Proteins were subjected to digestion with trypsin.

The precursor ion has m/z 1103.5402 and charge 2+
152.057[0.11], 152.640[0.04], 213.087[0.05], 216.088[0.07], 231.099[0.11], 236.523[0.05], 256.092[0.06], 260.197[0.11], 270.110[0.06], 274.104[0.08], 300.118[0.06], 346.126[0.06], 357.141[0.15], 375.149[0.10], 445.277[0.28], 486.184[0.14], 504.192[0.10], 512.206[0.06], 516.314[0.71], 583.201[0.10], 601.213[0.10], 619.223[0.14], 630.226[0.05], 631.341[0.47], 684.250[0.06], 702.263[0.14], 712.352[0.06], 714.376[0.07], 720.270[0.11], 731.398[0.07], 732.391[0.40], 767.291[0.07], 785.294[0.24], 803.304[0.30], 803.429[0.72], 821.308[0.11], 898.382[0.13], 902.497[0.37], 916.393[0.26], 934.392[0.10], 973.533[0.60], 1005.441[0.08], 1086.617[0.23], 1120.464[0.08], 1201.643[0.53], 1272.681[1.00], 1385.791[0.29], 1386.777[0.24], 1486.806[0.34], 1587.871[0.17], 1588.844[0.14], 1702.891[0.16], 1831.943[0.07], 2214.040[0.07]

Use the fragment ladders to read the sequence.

Precursor: m/z 1103.5402; charge: 2+; neutral mass: 2205.066 Da.

Stepping through the y ions from the C-terminus, beginning from water plus a proton (19.018):
y2 260.197: +241.179 = maybe K + L/I; order not shown
y4 445.277: +185.080 = maybe A + N, or G + Q; order not shown
y5 516.314: +71.037 = A
y6 631.341: +115.027 = a mass that would fit D
y7 732.391: +101.050 = T
y8 803.429: +71.038 = A
y9 902.497: +99.068 = V
y10 973.533: +71.036 = A
y11 1086.617: +113.084 = L/I
y12 1201.643: +115.026 = D
y13 1272.681: +71.038 = A
y15 1486.806: +214.125 = maybe L/I + T; order not shown
y16 1587.871: +101.065 = T
y17 1702.891: +115.020 = D
y18 1831.943: +129.052 = E
Between the last y ion and the whole peptide (MH+): 374.13 = unidentified residues

b series, N-terminal residue first, counted from a proton (1.007):
b? 274.104: +273.097 = maybe C(+57.02) + L/I, or S + W; order not shown
b? 375.149: +101.045 = T
b? 504.192: +129.043 = E
b? 619.223: +115.031 = D
b? 720.270: +101.047 = T
b? 821.308: +101.038 = T
b? 934.392: +113.084 = L/I
b? 1005.441: +71.049 = A
b? 1120.464: +115.023 = D

These steps get as far as [273.097]TEDTTLADLAVAT[115.027]A[185.080][241.179], leaving the gaps open. Leu and Ile weigh the same, so both are written L.

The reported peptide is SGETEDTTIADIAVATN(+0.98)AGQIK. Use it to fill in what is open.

273.097 = SGE (calculated 273.096)
115.027 = N(+0.98) (calculated 115.027)
185.080 = GQ (calculated 185.080)
241.179 = IK (calculated 241.179)
The whole peptide comes to 2205.065 Da, against 2205.066 measured.

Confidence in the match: confident
Peak identities:
ion	m/z
internal ET-H2O	213.09
internal ET	231.10
b3-H2O	256.09
y2	260.20
b3	274.10
internal TED	346.13
b4-H2O	357.14
b4	375.15
y4	445.28
b5-H2O	486.18
b5	504.19
y5	516.31
b6-H2O	601.21
b6	619.22
y6	631.34
b7-H2O	702.26
y7-H2O	714.38
b7	720.27
y7	732.39
b8-H2O	803.30
y8	803.43
b8	821.31
y9	902.50
b9-H2O	916.39
b9	934.39
y10	973.53
b10	1005.44
y11	1086.62
b11	1120.46
y12	1201.64
y13	1272.68
y15	1486.81
y16	1587.87
y17	1702.89
y18	1831.94